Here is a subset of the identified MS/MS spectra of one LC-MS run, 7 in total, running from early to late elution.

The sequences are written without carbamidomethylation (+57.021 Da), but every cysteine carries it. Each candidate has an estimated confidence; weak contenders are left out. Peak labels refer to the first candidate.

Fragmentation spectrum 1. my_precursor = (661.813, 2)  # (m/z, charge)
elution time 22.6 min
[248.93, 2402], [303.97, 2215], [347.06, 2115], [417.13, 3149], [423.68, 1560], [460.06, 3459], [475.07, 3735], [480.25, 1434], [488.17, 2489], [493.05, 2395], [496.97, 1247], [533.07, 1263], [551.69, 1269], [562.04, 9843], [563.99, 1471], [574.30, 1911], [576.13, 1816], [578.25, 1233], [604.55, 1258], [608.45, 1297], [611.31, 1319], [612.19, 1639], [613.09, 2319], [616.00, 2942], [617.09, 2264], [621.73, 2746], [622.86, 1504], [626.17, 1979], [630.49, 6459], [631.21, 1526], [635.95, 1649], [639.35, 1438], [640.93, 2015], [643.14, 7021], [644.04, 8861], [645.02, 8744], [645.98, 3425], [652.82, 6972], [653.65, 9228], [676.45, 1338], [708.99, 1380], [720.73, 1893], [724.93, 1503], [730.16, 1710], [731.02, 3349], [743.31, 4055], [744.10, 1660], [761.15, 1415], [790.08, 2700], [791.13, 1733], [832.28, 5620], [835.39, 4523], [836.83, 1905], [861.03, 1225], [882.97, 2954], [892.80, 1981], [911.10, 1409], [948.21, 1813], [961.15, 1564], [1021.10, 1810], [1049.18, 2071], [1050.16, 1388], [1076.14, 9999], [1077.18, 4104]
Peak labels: [(347.06, "y3+ or a4+"), (475.07, "y4+"), (533.07, "b6+"), (562.04, "y5+"), (644.04, "b7-H2O+ or y6-NH3+"), (652.82, "precursor-H2O++"), (761.15, "b8+"), (790.08, "y7+"), (791.13, "y7+ iso1"), (948.21, "y9+"), (1049.18, "y10+"), (1050.16, "y10+ iso1")]
Assignment: SSVTSAEVSQDGR
Estimated confidence: 0.99
Also possible: n/a

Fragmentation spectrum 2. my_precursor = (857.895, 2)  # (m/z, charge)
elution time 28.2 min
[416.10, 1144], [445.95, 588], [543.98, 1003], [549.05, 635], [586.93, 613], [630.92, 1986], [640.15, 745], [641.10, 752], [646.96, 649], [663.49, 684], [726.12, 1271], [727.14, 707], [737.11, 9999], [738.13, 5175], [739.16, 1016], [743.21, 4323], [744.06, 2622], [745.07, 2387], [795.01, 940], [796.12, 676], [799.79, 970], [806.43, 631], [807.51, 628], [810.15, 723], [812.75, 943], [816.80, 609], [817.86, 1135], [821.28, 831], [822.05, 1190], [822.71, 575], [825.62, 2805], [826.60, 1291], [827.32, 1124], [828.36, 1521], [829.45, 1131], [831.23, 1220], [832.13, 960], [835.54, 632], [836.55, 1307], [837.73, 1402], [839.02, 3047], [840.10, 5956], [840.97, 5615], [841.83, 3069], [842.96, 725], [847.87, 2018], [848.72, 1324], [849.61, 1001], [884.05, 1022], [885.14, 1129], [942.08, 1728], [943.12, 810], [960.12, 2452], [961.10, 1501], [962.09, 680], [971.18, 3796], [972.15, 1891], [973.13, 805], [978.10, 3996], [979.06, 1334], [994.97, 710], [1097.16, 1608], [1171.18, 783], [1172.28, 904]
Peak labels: [(445.95, "y4+"), (543.98, "b5+"), (640.15, "y6+"), (726.12, "b7-H2O+"), (727.14, "b7-H2O+ iso1"), (737.11, "y7+"), (738.13, "y7+ iso1"), (831.23, "b8+"), (884.05, "y8+"), (960.12, "b9-H2O+"), (961.10, "b9-H2O+ iso1"), (971.18, "y9+"), (972.15, "y9+ iso1"), (978.10, "b9+"), (979.06, "b9+ iso1"), (1171.18, "y11+"), (1172.28, "b11+")]
Assignment: VDEAETVSM(ox)PPPPSDK
Estimated confidence: 0.90
Also possible: n/a

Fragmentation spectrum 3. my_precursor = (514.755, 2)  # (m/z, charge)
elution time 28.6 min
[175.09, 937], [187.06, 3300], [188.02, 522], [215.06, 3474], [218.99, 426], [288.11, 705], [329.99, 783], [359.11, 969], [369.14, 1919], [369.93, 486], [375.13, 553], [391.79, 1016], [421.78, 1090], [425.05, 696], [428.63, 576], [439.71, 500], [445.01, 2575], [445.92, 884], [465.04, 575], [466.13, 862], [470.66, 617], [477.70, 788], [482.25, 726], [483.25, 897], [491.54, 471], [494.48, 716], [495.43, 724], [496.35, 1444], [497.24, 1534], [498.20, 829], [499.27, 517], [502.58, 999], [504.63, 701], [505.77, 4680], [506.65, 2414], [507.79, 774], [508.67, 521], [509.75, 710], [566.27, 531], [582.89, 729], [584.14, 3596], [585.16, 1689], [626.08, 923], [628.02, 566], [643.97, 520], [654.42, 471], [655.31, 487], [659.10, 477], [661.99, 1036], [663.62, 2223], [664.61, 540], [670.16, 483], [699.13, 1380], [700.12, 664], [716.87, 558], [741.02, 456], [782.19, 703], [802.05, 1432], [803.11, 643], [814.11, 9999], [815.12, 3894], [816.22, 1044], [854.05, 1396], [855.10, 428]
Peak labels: [(175.09, "y1+"), (187.06, "a2+"), (215.06, "b2+"), (288.11, "y2+"), (329.99, "b3+"), (359.11, "y3+"), (445.01, "b4+"), (445.92, "b4+ iso1"), (505.77, "precursor-H2O++"), (584.14, "y5+"), (585.16, "y5+ iso1"), (670.16, "b6+"), (699.13, "y6+"), (700.12, "y6+ iso1"), (741.02, "b7+"), (814.11, "y7+"), (815.12, "y7+ iso1"), (854.05, "b8+"), (855.10, "b8+ iso1")]
Assignment: DVDDPQALR
Estimated confidence: 0.99
Also possible: n/a

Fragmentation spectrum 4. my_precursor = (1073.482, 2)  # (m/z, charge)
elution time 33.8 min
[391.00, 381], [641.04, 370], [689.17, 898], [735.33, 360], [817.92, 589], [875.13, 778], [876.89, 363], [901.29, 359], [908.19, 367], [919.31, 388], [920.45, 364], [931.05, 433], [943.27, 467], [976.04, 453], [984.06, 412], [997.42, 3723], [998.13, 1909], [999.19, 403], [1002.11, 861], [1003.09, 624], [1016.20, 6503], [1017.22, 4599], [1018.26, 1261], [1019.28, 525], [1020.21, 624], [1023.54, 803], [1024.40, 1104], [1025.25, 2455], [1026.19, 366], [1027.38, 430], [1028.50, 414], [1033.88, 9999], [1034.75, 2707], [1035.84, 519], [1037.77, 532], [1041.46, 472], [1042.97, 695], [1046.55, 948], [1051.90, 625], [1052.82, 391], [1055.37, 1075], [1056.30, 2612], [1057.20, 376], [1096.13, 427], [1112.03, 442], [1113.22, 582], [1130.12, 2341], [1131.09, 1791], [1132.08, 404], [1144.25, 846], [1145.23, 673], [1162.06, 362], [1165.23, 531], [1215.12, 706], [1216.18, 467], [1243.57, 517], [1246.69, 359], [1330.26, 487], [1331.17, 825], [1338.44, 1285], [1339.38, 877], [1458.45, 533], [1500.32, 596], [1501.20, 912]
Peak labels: [(391.00, "y3+"), (689.17, "y6+"), (901.29, "y8-H2O+"), (908.19, "y16++"), (919.31, "y8+"), (931.05, "b8+"), (984.06, "b9-H2O+"), (998.13, "y9-H2O+"), (1002.11, "b9+"), (1003.09, "b9+ iso1"), (1016.20, "y9+"), (1017.22, "y9+ iso1"), (1113.22, "b10-NH3+"), (1130.12, "b10+"), (1131.09, "b10+ iso1"), (1144.25, "y10+"), (1145.23, "y10+ iso1"), (1330.26, "y12+"), (1458.45, "y13+")]
Assignment: SQDVEEQDAQPTENIASER
Estimated confidence: 0.99
Also possible: n/a

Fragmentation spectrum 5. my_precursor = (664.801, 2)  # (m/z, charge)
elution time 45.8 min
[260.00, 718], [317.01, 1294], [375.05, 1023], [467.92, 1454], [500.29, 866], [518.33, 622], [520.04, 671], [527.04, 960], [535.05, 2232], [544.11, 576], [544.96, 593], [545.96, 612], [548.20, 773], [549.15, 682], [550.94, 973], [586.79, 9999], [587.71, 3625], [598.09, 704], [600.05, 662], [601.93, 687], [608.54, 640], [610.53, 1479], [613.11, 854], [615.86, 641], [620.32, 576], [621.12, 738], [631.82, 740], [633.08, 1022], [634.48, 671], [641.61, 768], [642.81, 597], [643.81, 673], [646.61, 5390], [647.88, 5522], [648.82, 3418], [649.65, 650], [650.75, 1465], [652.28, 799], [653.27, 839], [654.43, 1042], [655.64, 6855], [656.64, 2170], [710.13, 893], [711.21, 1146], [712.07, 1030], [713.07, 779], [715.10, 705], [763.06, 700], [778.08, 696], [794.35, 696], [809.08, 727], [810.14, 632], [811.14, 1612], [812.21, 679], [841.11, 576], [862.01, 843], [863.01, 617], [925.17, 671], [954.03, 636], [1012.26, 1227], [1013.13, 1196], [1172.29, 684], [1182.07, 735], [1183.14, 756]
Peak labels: [(260.00, "y2+"), (317.01, "b3+"), (375.05, "y3+"), (535.05, "y4+"), (586.79, "y9++"), (647.88, "y5+"), (655.64, "precursor-H2O++"), (811.14, "y6+"), (812.21, "y6+ iso1"), (925.17, "y7+"), (954.03, "b8+"), (1012.26, "y8+"), (1172.29, "y9+")]
Assignment: GVCSNYLCDLK
Estimated confidence: 0.99
Also possible: n/a

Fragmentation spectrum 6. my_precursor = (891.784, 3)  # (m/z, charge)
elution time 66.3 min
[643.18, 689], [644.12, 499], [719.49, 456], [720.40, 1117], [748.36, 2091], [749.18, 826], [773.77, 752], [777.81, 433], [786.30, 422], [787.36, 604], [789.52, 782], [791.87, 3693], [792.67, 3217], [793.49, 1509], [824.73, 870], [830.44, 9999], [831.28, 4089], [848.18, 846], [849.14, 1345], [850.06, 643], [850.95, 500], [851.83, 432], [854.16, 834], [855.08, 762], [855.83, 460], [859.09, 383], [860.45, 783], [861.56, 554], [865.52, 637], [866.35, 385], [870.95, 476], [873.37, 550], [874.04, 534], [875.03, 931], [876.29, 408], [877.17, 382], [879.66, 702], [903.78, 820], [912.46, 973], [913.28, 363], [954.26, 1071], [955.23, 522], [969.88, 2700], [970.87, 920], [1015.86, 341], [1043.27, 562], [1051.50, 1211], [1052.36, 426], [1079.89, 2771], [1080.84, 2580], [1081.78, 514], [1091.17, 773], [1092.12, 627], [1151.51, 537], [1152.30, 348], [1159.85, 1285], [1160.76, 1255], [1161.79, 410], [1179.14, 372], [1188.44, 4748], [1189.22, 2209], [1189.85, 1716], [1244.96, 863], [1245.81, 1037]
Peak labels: [(748.36, "y15++"), (791.87, "y16++ or b15++"), (830.44, "y24+++"), (854.16, "y25+++"), (860.45, "b16++"), (912.46, "y18++"), (969.88, "y19++"), (1051.50, "y20++"), (1079.89, "y21++"), (1179.14, "b23++"), (1188.44, "y23++"), (1244.96, "y24++")]
Assignment: LAIGCGYDQISGPSYHPVDGVLGLGK
Estimated confidence: 0.99
Also possible: n/a

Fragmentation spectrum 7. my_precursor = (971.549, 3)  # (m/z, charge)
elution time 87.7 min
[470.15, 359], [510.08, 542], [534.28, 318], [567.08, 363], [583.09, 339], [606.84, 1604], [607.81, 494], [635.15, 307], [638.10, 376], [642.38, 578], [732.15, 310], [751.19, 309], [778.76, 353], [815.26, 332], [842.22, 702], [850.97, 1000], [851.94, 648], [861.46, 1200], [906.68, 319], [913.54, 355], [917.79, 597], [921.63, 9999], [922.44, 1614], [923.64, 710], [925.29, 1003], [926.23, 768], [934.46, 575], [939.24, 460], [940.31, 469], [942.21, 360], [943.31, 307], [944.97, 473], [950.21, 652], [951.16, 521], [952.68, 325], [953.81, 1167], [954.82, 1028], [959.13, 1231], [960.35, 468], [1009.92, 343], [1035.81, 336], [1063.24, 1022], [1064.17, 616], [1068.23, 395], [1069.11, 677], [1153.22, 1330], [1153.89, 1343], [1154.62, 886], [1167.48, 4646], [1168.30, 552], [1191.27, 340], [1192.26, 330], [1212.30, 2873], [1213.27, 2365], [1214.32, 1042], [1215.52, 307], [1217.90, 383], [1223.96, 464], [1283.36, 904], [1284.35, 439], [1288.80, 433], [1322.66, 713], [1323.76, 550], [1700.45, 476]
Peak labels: [(606.84, "y12++"), (732.15, "y7+"), (815.26, "b15++"), (850.97, "b16++"), (861.46, "y17++"), (925.29, "y18++"), (942.21, "y9-NH3+"), (950.21, "b9+"), (959.13, "y9+"), (1063.24, "b10+"), (1064.17, "b10+ iso1"), (1167.48, "y22++"), (1191.27, "b11+"), (1212.30, "y12+"), (1213.27, "y12+ iso1"), (1283.36, "y13+"), (1284.35, "y13+ iso1"), (1322.66, "y25++")]
Assignment: GPNPITQEILKPDLIAPGVNILAGWTGK
Estimated confidence: 0.90
Also possible: n/a

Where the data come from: Protein cleavage by trypsin. Fragmentation mode: CID. The fragment scans are low resolution (about ±0.5 m/z).